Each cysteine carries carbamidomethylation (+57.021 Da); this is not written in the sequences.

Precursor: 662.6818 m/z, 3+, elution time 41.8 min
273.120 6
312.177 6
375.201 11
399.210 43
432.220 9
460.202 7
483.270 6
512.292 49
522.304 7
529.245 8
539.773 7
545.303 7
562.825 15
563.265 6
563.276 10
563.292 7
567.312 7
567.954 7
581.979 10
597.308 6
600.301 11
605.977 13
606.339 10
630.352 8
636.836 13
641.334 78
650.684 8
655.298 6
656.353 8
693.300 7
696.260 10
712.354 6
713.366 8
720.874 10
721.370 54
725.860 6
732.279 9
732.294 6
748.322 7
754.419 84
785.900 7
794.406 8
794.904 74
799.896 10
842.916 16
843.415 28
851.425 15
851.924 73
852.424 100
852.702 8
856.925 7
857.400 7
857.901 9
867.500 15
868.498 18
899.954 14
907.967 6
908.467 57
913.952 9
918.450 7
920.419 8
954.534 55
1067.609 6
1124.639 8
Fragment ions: 312.177 y2, 399.210 y3, 512.292 y4, 641.334 y5, 754.419 y6, 867.500 y7, 954.534 y8, 1067.609 y9, 1124.639 y10, 562.825 y10++, 606.339 y11++, 720.874 y13++, 794.406 y14++, 851.425 y15++, 567.954 y15+++, 907.967 y16++, 545.303 b5, 712.354 y13-NH3++, 785.900 y14-NH3++, 842.916 y15-NH3++, 656.353 parent-H2O+++, 375.201 int. LNF, 721.370 y13++ M+1, 794.904 y14++ M+1, 843.415 y15-NH3++ M+1, 851.924 y15++ M+1, 852.424 y15++ M+2, 868.498 y7 M+1, 908.467 y16++ M+1
Match: AVLNFNDSGLSILEISHR at M+1 (fairly confident)
Modifications: none | Molecular formula: C87H141N25O28 | Theoretical neutral mass: 1984.0378 Da | Bonds covered: 14 of 17

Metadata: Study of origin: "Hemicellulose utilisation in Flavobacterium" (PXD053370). Sample origin: Flavobacterium sp. F52. The sample: strain: DSM2064 (UW101); material: whole cells; medium: minimal A medium with xyloglucan. Protein cleavage by trypsin. Instrument of acquisition: Orbitrap Fusion.